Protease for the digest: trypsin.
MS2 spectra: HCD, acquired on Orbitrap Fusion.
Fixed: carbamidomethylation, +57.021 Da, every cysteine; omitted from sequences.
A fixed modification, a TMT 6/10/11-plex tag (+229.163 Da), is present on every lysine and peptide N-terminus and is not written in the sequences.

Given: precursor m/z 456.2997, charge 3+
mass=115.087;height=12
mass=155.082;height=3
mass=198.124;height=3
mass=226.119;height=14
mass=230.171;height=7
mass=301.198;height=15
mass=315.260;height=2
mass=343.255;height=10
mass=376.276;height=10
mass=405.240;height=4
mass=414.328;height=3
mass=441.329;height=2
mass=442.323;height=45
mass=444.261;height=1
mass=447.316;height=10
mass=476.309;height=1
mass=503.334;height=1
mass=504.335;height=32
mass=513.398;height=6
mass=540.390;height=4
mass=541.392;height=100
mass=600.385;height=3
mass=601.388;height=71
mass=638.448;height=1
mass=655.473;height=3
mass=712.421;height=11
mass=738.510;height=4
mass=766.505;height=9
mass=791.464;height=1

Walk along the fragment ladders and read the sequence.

For precursor m/z 456.2997 and charge 3+: neutral mass 1365.877 Da.

The y series is read from the C-terminus and starts from water plus a proton (19.018):
y1 376.276: +357.258 = K(+229.16)
y2 447.316: +71.040 = A
y3 504.335: +57.019 = G
y4 601.388: +97.053 = P
Going from the last y ion to the whole peptide (MH+): 765.50 = a gap that this step does not resolve

Series: b; read from: N-terminus; start: a proton (1.007):
b1 343.255: +342.248 = L/I with the terminal +229.16
b2 442.323: +99.068 = V
b3 541.392: +99.069 = V
b4 638.448: +97.056 = P
b5 766.505: +128.057 = Q

The peptide that matches is LVVPQPGAK, with a calculated mass of 1365.875 Da. The mass differences alone cannot distinguish L from I.

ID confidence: secure, 99%
Peak annotations:
y1	376.28
y2	447.32
y3	504.34
y4	601.39
y4^2+	301.20
b1	343.26
b2	442.32
b3	541.39
b4	638.45
b5	766.51
y5-NH3	712.42
y6-NH3^2+	405.24
a1	315.26
a2	414.33
a3	513.40
a5	738.51
PG internal	155.08
PQ-CO internal	198.12
PQ internal	226.12
whole tag	230.17